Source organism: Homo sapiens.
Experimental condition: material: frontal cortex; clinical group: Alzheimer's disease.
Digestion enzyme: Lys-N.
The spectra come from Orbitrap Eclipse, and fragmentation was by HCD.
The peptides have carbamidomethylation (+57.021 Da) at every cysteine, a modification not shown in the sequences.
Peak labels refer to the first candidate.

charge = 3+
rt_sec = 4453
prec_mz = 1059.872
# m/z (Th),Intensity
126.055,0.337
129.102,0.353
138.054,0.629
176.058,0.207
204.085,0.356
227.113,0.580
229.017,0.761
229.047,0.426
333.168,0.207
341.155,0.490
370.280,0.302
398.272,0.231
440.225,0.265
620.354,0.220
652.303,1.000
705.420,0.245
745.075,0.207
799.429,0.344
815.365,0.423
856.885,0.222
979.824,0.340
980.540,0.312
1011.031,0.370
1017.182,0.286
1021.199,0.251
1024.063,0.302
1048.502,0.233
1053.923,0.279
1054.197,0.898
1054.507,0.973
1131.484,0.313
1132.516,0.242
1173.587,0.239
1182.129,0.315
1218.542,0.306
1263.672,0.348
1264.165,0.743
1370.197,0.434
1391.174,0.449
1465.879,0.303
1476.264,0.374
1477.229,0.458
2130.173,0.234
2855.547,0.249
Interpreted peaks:
227.113,y2
341.155,y3
370.280,a4
398.272,b4
440.225,y4
620.354,b12++
652.303,y6
799.429,b8
815.365,y7
856.885,y15++
980.540,b18++
1024.063,b19++
1054.197,prec-NH3+++
1131.484,y10
1182.129,b22++
1218.542,y11
1263.672,b23++
1264.165,b23++ isotope
1465.879,b14
1476.264,b27++
Call: KLGVTANDVKNVIIWGNHSSTQYPDVNHA, probability 90%
Chemical formula: C140H217N41O44
Matched intensity: 49%
Cleavages seen: 11 of 28
Neutral mass: 3176.594 Da